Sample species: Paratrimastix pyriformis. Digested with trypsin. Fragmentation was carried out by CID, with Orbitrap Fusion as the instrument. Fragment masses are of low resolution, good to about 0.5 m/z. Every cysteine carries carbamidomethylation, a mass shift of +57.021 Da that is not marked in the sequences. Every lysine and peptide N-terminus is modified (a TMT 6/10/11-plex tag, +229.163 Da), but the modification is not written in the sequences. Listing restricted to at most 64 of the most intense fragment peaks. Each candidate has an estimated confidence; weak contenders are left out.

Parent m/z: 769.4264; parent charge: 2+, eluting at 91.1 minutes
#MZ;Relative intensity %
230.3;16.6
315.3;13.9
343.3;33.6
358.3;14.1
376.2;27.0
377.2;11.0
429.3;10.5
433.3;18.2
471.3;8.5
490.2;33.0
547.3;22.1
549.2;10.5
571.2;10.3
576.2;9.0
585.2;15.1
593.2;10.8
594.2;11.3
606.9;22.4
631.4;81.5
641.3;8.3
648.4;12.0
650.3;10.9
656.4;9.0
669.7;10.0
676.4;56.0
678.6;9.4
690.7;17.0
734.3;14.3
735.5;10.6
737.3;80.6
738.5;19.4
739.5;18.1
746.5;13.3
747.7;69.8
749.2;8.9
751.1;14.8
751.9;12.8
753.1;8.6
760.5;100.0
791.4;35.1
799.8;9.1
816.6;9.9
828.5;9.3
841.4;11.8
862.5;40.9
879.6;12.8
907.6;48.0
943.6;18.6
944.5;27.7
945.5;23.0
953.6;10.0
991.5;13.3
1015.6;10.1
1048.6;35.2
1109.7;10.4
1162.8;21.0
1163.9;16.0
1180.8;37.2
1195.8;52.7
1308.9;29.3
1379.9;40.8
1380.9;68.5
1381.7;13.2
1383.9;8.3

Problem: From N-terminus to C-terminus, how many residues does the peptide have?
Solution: Number of residues: 10.

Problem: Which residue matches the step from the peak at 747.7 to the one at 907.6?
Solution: Measured gap 159.9 versus residue mass 160.0: a match to cysteine (C) with carbamidomethylation.

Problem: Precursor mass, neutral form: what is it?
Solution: Computed: 1536.838 Da. Method: (m/z − 1.00728) × 2.

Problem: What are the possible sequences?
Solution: LFGEACPTGK
Match confidence: confident

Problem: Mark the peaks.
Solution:
m/z 376.2: y1 +K
m/z 433.3: y2 +G
m/z 631.4: y4 +PT
m/z 791.4: y5 +C
m/z 862.5: y6 +A
m/z 991.5: y7 +E
m/z 1048.6: y8 +G
m/z 1195.8: y9 +F
m/z 343.3: b1 +L
m/z 490.2: b2 +F
m/z 547.3: b3 +G
m/z 676.4: b4 +E
m/z 747.7: b5 +A
m/z 907.6: b6 +C
m/z 358.3: y1-H2O
m/z 315.3: a1
m/z 648.4: a4
m/z 760.5: precursor-H2O(2+)

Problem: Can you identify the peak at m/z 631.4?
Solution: What appears at m/z 631.4 is y4, namely the last 4 residues (PTGK), charge 1+.

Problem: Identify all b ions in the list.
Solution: b1, b2, b3, b4, b5 and b6.

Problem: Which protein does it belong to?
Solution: D-serine dehydratase (PAPYR_1304, A0ABQ8UX33), residues 21 to 30.